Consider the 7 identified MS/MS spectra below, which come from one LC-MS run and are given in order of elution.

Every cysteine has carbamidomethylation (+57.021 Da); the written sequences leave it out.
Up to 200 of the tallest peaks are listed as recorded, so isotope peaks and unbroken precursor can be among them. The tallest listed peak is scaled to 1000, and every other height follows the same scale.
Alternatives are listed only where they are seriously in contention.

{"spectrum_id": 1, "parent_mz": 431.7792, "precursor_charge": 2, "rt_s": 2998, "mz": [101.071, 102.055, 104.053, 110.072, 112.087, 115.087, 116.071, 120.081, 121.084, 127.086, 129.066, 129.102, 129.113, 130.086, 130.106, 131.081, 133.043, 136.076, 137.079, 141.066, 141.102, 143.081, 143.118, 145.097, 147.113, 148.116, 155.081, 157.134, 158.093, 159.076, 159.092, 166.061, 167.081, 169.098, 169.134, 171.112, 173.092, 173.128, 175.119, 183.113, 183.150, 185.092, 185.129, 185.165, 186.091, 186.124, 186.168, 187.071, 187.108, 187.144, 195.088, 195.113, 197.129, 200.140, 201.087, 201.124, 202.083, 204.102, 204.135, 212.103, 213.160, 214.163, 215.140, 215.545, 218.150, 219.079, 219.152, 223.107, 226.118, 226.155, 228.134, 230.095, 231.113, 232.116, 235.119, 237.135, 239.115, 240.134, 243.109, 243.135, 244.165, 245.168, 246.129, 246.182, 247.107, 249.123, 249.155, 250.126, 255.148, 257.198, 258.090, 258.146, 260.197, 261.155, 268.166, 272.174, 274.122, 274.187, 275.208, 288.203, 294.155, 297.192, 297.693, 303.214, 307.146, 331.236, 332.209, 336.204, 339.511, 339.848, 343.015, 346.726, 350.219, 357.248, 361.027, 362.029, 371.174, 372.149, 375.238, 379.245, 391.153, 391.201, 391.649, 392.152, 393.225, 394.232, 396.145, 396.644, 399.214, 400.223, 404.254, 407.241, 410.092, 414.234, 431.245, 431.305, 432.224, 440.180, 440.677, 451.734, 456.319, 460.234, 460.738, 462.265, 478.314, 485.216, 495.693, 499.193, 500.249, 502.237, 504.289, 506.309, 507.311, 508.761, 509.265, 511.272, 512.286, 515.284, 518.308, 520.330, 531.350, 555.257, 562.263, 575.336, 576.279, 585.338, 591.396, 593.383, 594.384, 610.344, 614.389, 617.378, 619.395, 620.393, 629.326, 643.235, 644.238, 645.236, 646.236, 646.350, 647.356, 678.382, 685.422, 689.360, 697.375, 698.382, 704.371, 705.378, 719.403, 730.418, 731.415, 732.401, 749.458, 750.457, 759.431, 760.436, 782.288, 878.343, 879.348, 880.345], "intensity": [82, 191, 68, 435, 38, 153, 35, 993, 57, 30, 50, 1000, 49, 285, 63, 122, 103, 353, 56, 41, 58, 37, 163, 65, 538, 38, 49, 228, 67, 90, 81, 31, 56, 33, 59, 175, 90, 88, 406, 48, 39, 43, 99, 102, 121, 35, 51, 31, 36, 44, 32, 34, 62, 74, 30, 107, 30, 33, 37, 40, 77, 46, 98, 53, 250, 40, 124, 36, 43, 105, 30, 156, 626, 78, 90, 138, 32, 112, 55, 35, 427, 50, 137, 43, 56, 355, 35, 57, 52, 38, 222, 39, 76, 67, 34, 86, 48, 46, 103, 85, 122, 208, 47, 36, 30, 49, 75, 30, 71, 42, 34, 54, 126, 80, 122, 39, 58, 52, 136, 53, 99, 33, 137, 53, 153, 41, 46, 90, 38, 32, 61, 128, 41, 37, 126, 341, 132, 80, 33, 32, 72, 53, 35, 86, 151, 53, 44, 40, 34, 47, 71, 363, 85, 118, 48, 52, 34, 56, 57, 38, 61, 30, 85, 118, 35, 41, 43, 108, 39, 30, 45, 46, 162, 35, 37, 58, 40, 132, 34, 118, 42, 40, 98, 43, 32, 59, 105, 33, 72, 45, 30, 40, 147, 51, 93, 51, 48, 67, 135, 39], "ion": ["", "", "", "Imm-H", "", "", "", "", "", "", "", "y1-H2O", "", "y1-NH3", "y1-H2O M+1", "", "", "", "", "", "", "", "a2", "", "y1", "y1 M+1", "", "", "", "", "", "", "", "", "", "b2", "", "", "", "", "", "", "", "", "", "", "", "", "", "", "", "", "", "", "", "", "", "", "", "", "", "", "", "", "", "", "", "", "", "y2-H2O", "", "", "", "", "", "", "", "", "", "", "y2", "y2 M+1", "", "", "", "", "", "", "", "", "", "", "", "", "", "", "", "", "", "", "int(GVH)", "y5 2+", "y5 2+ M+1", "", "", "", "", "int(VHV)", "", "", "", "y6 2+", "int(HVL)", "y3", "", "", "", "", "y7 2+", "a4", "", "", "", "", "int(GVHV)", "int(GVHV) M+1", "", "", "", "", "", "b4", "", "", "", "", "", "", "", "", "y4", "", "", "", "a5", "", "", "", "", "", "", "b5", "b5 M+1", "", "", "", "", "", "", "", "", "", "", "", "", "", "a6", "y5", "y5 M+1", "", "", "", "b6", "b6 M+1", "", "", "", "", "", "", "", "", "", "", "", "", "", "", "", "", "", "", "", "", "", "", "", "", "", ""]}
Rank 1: LGVHVLPK
Confidence in the match: very strong
Not ruled out: none close
Mods: none
Mass error: +0.3 ppm
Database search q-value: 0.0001

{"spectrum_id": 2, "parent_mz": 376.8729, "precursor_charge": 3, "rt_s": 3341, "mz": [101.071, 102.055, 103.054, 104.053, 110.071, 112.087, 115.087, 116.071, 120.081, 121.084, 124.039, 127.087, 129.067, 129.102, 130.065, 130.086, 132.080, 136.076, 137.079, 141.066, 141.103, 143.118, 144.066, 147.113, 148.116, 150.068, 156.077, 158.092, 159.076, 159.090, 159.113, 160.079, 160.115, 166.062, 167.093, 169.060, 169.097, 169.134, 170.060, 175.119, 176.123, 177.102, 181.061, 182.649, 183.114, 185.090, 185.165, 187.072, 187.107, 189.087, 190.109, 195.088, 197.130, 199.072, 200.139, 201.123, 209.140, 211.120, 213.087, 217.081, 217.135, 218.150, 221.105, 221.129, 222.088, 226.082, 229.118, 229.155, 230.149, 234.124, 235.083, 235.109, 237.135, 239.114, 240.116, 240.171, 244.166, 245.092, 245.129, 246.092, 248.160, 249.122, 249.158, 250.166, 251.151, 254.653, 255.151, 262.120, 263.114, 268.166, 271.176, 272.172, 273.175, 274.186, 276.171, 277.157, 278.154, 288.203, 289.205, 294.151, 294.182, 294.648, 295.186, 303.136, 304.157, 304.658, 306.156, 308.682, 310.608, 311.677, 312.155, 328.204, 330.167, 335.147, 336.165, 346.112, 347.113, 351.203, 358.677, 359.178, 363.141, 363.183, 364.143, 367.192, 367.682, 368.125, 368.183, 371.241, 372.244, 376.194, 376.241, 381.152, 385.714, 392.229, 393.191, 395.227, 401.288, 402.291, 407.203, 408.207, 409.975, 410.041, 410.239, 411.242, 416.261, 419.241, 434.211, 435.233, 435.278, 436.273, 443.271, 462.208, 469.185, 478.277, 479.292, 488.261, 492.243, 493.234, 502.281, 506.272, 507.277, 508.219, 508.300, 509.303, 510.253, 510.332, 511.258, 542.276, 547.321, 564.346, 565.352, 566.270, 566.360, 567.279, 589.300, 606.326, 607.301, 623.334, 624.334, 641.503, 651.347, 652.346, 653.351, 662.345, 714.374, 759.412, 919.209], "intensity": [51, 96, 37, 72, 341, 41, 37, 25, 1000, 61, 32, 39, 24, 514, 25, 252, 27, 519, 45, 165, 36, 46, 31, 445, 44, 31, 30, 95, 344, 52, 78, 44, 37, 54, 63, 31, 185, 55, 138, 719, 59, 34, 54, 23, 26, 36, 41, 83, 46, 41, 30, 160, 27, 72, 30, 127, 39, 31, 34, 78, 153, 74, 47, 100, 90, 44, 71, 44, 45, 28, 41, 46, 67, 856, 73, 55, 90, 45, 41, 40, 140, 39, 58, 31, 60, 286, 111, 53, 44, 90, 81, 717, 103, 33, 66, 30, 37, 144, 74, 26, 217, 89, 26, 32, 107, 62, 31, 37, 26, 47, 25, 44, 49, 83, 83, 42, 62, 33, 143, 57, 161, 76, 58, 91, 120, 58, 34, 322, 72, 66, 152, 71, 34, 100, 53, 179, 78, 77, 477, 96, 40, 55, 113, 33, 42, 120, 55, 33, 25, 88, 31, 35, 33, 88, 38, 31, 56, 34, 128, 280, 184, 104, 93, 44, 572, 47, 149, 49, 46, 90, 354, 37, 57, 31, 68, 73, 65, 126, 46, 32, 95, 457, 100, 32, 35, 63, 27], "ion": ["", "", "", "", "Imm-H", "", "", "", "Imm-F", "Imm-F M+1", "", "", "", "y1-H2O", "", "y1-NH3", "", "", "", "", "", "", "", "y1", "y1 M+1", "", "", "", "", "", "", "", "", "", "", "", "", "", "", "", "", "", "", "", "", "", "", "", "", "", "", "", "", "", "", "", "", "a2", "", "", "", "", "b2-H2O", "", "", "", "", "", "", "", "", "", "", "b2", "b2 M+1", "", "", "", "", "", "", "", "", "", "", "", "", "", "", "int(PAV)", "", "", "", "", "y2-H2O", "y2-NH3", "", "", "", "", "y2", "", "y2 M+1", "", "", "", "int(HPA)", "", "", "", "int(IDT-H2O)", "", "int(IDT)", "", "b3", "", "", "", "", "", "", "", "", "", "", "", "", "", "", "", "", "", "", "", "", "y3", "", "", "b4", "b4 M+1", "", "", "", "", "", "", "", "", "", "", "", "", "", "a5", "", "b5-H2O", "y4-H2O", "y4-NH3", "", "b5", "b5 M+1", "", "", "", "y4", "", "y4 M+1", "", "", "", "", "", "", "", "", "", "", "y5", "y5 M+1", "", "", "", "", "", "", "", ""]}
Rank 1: THPAVIDTFK
Confidence in the match: very strong
Not ruled out: none close
Mods: none
Mass error: -0.6 ppm
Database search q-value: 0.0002

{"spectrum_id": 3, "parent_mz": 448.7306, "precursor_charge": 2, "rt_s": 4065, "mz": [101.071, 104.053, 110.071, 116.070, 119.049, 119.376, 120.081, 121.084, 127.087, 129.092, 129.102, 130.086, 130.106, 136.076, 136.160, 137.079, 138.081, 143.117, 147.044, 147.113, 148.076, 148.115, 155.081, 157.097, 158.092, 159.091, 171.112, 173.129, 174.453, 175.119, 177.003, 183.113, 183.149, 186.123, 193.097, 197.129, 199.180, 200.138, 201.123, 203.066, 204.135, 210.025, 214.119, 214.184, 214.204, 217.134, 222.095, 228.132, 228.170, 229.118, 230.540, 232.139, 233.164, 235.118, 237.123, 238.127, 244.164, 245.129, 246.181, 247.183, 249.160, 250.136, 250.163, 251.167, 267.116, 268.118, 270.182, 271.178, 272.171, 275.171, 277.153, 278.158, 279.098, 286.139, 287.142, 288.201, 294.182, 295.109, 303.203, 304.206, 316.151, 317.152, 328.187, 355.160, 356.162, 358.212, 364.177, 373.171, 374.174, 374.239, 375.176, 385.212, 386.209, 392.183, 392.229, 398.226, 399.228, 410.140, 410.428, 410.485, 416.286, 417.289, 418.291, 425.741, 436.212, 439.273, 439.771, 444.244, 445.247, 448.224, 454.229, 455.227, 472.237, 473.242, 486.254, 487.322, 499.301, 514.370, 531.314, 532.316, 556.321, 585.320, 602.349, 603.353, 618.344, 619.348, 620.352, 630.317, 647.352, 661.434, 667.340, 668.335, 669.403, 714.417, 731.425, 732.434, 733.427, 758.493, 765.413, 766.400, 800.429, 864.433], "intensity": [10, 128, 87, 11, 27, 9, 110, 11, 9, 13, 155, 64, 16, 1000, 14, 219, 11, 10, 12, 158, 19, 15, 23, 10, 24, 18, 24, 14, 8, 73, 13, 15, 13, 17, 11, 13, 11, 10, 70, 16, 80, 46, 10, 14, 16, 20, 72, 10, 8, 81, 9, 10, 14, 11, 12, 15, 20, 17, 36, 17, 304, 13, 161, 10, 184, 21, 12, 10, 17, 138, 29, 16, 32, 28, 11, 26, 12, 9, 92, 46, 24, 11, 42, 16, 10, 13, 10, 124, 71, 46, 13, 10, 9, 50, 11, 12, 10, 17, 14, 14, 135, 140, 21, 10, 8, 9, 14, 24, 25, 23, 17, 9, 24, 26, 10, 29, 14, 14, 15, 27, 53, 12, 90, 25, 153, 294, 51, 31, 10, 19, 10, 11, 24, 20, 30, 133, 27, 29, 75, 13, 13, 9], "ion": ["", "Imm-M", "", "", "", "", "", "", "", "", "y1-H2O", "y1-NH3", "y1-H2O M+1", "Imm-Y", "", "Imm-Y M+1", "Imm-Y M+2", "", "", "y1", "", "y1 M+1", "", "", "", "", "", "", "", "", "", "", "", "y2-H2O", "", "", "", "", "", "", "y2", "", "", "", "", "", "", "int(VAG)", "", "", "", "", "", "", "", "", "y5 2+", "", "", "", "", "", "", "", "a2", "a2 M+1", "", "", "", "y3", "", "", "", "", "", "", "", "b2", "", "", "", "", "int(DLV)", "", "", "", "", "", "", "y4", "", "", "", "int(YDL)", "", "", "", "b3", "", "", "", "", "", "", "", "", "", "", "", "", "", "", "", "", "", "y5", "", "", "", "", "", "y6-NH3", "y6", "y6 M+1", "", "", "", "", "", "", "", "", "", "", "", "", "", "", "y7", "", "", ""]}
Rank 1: MYDLVAGK
Confidence in the match: very strong
Not ruled out: none close
Mods: none
Mass error: -0.8 ppm
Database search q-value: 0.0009

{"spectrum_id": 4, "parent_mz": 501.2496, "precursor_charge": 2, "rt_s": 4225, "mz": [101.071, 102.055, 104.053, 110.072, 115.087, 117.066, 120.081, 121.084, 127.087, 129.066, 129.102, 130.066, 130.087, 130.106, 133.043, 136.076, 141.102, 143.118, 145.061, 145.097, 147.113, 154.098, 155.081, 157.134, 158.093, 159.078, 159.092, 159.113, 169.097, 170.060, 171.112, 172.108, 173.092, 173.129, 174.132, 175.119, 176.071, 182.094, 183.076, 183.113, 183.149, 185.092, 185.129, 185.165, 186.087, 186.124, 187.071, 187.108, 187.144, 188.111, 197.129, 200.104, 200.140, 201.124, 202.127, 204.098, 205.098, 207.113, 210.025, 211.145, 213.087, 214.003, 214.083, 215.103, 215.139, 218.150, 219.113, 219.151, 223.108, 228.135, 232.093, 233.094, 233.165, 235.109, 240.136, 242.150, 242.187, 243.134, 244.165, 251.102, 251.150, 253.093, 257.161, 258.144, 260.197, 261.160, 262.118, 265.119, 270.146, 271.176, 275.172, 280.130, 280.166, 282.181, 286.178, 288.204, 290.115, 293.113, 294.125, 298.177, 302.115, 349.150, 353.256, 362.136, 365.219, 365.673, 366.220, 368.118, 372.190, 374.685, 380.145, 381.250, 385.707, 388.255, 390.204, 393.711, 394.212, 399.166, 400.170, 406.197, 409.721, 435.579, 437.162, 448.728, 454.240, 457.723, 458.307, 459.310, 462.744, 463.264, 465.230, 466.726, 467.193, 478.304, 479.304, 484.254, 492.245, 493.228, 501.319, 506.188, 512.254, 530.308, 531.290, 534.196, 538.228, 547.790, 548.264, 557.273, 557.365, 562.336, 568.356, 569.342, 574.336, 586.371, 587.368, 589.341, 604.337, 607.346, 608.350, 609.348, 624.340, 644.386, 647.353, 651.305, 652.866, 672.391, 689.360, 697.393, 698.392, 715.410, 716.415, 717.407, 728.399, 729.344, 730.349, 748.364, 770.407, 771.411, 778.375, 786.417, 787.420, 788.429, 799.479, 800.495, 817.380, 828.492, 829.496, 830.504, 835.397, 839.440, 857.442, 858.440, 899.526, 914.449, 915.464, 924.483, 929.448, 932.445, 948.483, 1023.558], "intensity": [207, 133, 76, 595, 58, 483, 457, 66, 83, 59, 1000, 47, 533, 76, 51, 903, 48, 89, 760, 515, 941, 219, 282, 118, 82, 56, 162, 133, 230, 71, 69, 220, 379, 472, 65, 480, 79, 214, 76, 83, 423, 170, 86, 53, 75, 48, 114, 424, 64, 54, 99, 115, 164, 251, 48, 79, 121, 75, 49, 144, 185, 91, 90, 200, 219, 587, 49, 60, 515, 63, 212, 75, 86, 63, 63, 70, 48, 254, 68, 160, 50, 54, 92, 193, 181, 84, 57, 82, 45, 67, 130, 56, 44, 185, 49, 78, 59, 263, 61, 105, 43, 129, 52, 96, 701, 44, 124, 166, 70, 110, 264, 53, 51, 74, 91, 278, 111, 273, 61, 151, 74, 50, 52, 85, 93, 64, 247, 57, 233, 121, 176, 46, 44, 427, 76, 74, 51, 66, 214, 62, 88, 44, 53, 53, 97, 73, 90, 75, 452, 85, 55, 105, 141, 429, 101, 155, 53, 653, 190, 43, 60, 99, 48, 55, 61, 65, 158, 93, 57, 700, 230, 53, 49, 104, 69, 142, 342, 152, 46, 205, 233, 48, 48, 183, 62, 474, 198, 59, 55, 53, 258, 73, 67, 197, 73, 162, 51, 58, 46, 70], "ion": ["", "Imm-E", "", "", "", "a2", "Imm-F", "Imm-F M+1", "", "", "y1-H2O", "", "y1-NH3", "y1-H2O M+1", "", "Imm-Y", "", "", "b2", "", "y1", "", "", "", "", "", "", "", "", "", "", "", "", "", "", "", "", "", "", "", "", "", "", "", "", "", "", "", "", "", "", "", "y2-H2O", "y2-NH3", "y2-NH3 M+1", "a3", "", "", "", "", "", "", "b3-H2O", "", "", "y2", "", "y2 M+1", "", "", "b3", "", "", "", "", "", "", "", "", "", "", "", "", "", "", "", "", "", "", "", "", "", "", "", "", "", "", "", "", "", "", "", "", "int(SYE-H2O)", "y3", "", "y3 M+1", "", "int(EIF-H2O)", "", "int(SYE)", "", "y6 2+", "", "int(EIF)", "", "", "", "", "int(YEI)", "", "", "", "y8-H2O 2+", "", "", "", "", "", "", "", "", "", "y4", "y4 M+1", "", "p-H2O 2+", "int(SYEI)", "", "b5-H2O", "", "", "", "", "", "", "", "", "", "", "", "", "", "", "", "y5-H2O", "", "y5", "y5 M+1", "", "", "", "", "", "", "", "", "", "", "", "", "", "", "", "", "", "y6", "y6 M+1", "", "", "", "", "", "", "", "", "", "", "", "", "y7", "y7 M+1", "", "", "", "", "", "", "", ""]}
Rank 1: SGSYEIFAK
Confidence in the match: very strong
Not ruled out: none close
Mods: none
Mass error: -1.9 ppm
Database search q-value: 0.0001

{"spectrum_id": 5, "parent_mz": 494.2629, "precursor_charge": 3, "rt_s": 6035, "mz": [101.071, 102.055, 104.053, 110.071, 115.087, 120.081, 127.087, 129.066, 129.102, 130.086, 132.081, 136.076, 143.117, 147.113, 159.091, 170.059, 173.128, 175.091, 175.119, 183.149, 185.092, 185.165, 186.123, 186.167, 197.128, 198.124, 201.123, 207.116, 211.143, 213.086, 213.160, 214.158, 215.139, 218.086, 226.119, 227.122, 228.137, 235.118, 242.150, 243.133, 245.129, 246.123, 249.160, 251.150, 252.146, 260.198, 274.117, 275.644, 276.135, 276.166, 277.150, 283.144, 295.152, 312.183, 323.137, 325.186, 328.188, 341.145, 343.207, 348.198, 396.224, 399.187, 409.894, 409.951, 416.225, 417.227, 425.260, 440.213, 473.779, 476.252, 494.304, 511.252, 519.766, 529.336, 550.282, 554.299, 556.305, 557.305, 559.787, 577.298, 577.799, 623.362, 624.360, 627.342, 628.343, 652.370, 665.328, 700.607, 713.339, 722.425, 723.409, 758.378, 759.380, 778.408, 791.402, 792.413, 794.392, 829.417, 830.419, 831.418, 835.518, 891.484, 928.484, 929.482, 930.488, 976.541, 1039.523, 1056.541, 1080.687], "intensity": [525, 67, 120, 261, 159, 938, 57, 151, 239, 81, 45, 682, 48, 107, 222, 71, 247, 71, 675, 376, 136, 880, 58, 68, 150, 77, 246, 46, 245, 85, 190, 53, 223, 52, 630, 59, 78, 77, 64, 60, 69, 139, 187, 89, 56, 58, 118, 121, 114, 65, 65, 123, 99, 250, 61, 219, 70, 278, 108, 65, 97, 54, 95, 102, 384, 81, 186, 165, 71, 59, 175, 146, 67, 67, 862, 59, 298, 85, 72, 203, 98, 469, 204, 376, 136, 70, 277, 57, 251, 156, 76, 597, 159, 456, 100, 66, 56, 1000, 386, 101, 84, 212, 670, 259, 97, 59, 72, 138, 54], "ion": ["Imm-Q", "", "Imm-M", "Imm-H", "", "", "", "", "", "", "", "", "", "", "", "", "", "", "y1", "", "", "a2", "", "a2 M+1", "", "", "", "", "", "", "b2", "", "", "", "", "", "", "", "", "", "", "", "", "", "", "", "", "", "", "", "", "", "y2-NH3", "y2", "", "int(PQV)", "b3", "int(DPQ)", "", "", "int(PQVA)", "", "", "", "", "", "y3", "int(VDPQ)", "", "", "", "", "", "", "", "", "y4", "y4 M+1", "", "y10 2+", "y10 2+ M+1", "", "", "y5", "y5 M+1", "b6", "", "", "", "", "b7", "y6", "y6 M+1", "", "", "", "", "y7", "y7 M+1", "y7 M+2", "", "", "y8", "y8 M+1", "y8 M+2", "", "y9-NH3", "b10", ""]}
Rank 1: IVDPQVAMAMLHR
Confidence in the match: very strong
Not ruled out: none close
Mods: none
Mass error: -1.5 ppm
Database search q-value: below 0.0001

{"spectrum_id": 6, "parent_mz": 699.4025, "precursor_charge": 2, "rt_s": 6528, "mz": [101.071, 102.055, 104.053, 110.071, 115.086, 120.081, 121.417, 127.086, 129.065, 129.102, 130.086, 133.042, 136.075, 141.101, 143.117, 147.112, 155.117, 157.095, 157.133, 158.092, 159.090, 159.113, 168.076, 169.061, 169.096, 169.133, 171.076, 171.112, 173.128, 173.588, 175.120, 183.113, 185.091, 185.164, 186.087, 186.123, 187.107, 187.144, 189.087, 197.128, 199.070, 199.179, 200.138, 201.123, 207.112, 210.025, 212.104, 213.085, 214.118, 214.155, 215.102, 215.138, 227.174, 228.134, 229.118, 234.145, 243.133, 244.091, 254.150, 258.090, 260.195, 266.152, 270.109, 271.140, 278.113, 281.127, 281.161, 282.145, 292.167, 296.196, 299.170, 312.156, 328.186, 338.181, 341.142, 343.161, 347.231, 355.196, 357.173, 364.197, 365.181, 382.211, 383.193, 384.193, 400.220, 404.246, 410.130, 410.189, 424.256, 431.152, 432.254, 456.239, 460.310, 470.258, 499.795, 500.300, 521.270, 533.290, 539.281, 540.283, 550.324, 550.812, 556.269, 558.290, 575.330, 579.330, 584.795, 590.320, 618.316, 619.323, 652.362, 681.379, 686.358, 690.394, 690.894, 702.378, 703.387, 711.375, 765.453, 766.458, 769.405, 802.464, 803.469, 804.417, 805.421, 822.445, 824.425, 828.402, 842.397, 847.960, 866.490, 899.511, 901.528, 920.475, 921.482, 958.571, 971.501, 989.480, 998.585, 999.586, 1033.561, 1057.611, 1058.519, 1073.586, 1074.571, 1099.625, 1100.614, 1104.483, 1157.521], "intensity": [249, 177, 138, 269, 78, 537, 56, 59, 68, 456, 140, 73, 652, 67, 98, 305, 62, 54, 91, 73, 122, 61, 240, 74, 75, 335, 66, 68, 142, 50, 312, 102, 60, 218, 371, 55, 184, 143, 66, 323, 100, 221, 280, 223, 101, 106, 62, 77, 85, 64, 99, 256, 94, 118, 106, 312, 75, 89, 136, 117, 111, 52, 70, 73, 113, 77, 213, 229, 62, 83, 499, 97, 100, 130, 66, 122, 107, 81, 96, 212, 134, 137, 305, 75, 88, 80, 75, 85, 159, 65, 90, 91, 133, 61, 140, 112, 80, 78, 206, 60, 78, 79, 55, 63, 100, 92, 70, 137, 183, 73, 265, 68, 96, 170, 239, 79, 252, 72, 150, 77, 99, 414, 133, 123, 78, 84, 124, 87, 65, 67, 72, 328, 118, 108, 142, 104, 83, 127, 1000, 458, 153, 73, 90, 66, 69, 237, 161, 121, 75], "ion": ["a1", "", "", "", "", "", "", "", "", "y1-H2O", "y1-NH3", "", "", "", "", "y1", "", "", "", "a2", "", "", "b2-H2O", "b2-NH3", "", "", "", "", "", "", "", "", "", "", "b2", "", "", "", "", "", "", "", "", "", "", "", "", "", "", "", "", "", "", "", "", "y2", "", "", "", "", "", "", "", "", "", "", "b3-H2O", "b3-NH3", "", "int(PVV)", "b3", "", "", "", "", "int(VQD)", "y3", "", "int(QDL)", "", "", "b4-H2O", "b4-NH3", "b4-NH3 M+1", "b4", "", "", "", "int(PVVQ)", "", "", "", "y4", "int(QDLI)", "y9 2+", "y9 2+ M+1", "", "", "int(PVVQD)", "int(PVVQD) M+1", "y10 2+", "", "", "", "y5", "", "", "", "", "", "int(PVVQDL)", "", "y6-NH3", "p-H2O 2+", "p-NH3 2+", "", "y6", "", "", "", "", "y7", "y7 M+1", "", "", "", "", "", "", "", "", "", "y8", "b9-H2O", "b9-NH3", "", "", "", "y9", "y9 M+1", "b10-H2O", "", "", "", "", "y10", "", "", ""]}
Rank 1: QGLTPVVQDLISK
Confidence in the match: very strong
Not ruled out: none close
Mods: none
Mass error: -1.5 ppm
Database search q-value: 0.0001

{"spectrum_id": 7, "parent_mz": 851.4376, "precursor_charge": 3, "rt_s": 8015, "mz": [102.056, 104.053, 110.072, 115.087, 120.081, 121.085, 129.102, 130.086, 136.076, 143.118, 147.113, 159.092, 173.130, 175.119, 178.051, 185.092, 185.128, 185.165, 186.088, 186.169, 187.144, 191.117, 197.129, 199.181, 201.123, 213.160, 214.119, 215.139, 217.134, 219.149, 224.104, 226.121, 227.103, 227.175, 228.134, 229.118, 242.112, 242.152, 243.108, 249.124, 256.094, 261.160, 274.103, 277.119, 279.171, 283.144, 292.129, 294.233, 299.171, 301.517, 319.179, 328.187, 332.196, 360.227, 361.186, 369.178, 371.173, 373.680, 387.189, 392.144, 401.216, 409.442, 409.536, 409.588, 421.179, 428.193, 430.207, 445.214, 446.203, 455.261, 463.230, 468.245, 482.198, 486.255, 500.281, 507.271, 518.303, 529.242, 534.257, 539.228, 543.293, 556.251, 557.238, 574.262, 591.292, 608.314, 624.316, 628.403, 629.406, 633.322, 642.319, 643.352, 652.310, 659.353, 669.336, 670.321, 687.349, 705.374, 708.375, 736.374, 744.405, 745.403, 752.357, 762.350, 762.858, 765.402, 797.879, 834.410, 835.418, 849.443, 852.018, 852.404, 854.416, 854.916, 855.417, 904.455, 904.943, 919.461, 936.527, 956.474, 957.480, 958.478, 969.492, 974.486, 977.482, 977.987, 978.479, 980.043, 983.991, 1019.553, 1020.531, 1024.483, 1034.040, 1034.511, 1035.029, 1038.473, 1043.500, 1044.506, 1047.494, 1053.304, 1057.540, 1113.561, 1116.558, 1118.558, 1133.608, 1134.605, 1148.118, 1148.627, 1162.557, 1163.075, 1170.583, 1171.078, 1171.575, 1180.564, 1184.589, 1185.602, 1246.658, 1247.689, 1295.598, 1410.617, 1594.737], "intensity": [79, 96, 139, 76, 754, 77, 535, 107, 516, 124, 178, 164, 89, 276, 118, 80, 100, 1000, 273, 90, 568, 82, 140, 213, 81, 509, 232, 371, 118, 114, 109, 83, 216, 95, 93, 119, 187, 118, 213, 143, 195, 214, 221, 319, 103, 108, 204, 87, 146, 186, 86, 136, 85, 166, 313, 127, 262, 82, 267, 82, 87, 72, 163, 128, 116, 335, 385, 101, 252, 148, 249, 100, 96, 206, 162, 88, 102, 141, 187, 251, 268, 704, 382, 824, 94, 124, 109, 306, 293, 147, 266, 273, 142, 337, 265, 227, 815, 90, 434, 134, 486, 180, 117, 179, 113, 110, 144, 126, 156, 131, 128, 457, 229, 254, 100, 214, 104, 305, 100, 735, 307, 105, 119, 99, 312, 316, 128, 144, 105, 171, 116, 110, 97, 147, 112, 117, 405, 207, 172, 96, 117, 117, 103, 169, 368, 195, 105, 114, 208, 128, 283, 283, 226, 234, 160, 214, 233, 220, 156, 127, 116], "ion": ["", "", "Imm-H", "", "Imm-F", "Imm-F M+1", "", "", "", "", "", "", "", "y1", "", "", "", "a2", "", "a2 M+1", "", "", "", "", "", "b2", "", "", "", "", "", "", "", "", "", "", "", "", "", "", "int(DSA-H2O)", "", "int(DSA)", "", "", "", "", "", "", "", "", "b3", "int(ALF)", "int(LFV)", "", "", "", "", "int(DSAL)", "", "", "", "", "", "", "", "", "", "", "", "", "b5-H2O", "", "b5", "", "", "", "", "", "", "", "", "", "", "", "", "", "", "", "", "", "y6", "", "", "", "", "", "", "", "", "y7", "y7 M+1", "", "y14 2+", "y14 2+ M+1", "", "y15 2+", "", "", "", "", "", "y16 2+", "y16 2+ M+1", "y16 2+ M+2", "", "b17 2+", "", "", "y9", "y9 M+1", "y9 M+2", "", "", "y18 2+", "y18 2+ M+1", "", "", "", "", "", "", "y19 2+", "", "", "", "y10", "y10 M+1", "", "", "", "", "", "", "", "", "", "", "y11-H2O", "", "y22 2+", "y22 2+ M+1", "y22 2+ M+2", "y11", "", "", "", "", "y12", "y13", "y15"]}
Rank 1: LVDSALFVLALDDHSPDTPNAVSR
Confidence in the match: very strong
Not ruled out: none close
Mods: none
Mass error: -0.3 ppm
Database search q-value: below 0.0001

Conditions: The sample material stems from Dreissena rostriformis bugensis. Recorded for this sample: material: digestive gland. The protease here was trypsin. Spectra were acquired on Q Exactive HF-X.